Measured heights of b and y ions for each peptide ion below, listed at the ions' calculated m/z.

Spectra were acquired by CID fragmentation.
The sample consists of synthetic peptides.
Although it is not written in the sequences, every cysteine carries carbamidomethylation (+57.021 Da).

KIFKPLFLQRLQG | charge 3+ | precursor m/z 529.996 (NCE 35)
(204.098 1) "y2"
(242.186 2) "b2"
(317.182 2) "y3"
(357.716 3) "y6++"
(364.247 1) "b6++"
(389.255 4) "b3"
(431.251 2) "y7++"
(437.781 3) "b7++"
(473.283 8) "y4"
(487.793 2) "y8++"
(494.323 5) "b8++"
(517.350 2) "b4"
(536.319 3) "y9++"
(600.367 8) "y10++"
(601.342 24) "y5"
(636.403 4) "b10++"
(673.901 35) "y11++"
(692.945 14) "b11++"
(714.426 15) "y6"
(727.487 2) "b6"
(730.443 100) "y12++"
(756.974 3) "b12++"
(861.494 8) "y7"
(874.555 2) "b7"
(1071.631 11) "y9"

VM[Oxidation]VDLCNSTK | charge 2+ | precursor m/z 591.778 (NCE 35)
(247.111 22) "b2"
(248.160 4) "y2"
(335.193 3) "y3"
(346.180 13) "b3"
(361.679 4) "y6++"
(449.235 7) "y4"
(461.206 6) "b4"
(468.726 2) "y8++"
(542.244 22) "y9++"
(574.291 32) "b5"
(609.266 15) "y5"
(722.350 11) "y6"
(734.321 4) "b6"
(837.377 42) "y7"
(848.364 2) "b7"
(935.396 3) "b8"
(936.445 100) "y8"
(1036.444 3) "b9"
(1083.481 2) "y9"

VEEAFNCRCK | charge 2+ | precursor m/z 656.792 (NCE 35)
(229.118 6) "b2"
(307.143 2) "y2"
(358.161 6) "b3"
(429.198 6) "b4"
(463.245 2) "y3"
(478.215 32) "y7++"
(542.737 100) "y8++"
(576.266 5) "b5"
(583.740 3) "b9++"
(607.258 34) "y9++"
(623.275 17) "y4"
(690.309 3) "b6"
(737.318 24) "y5"
(884.387 20) "y6"
(955.424 18) "y7"
(1006.441 4) "b8"
(1084.466 14) "y8"
(1166.472 3) "b9"

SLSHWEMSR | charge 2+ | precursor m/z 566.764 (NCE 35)
(175.119 2) "y1"
(201.123 4) "b2"
(262.151 4) "y2"
(288.155 2) "b3"
(393.191 16) "y3"
(423.190 42) "y6++"
(425.214 11) "b4"
(466.706 100) "y7++"
(522.234 36) "y4"
(523.248 14) "y8++"
(611.294 10) "b5"
(708.313 77) "y5"
(740.336 10) "b6"
(845.372 14) "y6"
(871.377 4) "b7"
(932.404 30) "y7"
(958.409 4) "b8"

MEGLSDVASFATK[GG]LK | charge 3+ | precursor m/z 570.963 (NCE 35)
(260.197 5) "y2"
(261.090 11) "b2"
(318.112 3) "b3"
(337.713 1) "y5++"
(411.248 4) "y6++"
(431.196 3) "b4"
(454.764 9) "y7++"
(490.282 5) "y8++"
(502.335 10) "y3"
(539.816 2) "y9++"
(597.330 2) "y10++"
(603.382 26) "y4"
(633.255 5) "b6"
(640.846 4) "y11++"
(674.420 24) "y5"
(697.388 4) "y12++"
(726.345 100) "b13++"
(732.323 7) "b7"
(782.887 2) "b14++"
(790.420 21) "y14++"
(803.360 8) "b8"
(821.488 8) "y6"
(890.392 6) "b9"
(908.520 8) "y7"
(979.557 3) "y8"
(1037.461 2) "b10"
(1108.498 1) "b11"

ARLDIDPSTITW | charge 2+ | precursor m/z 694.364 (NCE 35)
(205.097 7) "y1"
(306.145 44) "y2"
(391.214 2) "b7++"
(419.229 3) "y3"
(456.257 2) "b4"
(485.254 2) "b9++"
(520.277 2) "y4"
(541.796 10) "b10++"
(569.341 17) "b5"
(592.320 100) "b11++"
(607.309 4) "y5"
(658.846 2) "y11++"
(684.367 33) "b6"
(704.361 12) "y6"
(781.420 1) "b7"
(819.388 9) "y7"
(868.452 5) "b8"
(932.472 3) "y8"
(969.500 9) "b9"
(1082.584 70) "b10"
(1183.632 26) "b11"

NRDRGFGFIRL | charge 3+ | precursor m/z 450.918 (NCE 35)
(271.151 60) "b2"
(386.178 80) "b3"
(401.287 60) "y3"
(402.199 40) "b7++"
(475.733 80) "b8++"
(483.288 100) "y8++"
(532.275 60) "b9++"
(540.801 80) "y9++"
(548.355 20) "y4"
(605.377 80) "y5"
(618.852 20) "y10++"

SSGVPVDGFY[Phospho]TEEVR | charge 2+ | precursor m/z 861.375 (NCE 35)
(331.161 2) "b4"
(527.282 2) "b6"
(633.320 1) "y5"
(642.309 3) "b7"
(696.298 100) "y11++"
(745.832 2) "y12++"
(774.343 2) "y13++"
(846.399 1) "b9"
(876.350 3) "y6"
(1023.418 1) "y7"
(1080.440 9) "y8"
(1195.467 8) "y9"
(1391.588 18) "y11"

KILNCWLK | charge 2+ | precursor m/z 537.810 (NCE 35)
(235.160 1) "b4++"
(242.186 6) "b2"
(260.197 5) "y2"
(355.270 5) "b3"
(408.215 4) "b6++"
(446.276 5) "y3"
(464.757 1) "b7++"
(469.313 1) "b4"
(606.307 7) "y4"
(629.344 4) "b5"
(720.350 25) "y5"
(815.423 11) "b6"
(833.434 100) "y6"
(928.507 33) "b7"
(946.518 72) "y7"